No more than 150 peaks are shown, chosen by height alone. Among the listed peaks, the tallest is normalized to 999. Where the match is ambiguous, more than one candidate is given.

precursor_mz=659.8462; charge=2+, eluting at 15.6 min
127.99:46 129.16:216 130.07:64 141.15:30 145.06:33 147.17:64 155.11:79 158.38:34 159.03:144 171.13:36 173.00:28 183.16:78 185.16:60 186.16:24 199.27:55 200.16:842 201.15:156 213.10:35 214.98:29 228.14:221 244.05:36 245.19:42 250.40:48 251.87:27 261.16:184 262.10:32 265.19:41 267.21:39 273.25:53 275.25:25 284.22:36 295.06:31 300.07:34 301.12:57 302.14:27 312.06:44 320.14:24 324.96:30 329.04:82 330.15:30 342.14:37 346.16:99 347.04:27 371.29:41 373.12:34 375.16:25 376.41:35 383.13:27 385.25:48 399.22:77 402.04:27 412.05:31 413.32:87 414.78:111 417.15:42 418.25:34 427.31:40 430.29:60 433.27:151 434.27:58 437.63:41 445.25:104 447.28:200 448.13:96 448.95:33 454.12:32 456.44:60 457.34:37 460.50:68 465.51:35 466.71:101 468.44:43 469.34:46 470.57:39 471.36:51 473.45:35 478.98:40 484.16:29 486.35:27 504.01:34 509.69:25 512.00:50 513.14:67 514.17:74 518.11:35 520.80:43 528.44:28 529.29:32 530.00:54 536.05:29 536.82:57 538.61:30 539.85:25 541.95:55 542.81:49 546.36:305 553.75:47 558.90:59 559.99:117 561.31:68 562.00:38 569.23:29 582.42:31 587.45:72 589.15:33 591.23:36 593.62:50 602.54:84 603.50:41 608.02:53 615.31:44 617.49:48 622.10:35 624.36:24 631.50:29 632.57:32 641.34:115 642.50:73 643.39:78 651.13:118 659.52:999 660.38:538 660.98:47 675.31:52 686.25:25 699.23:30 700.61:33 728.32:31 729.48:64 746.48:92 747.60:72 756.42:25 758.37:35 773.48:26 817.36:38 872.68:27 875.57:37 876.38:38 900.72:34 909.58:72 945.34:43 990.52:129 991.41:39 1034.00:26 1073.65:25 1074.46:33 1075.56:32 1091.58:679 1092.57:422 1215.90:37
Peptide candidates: {"NITDEAEISAKK": 0.98}
Calculated mass: 1317.6776 Da; Precursor mass error: +0.2 ppm; Share of listed intensity explained: 32%; Bonds covered: 10 of 11; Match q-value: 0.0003; From protein: DivIVA family protein (Ccel_3443, B8I1U6); Position in protein: 92-103; Organism: Ruminiclostridium cellulolyticum
Marked peaks:
* 129.16 = y1-H2O+
* 147.17 = y1+
* 200.16 = a2+
* 228.14 = b2+
* 275.25 = y2+
* 329.04 = b3+
* 346.16 = y3+
* 433.27 = y4+
* 434.27 = y4+ M+1
* 529.29 = y5-NH3+
* 546.36 = y5+
* 651.13 = parent-H2O++
* 675.31 = y6+
* 746.48 = y7+
* 875.57 = y8+
* 990.52 = y9+
* 991.41 = y9+ M+1
* 1091.58 = y10+
* 1092.57 = y10+ M+1

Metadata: The sample: organism: Ruminiclostridium cellulolyticum + Desulfovibrio vulgaris + Methanospirillum hungatei + Methanosaeta concilii; strain: H10 + Hildenborough + JF-1 + GP6; material: cells (quad-culture cell pellet); medium: modified VM medium with 10 g/L cellulose. The digestion used trypsin. The fragmentation method was HCD, and the measurements were made on LTQ Orbitrap Elite. Fragments were measured at unit resolution, so match them within 0.5 m/z.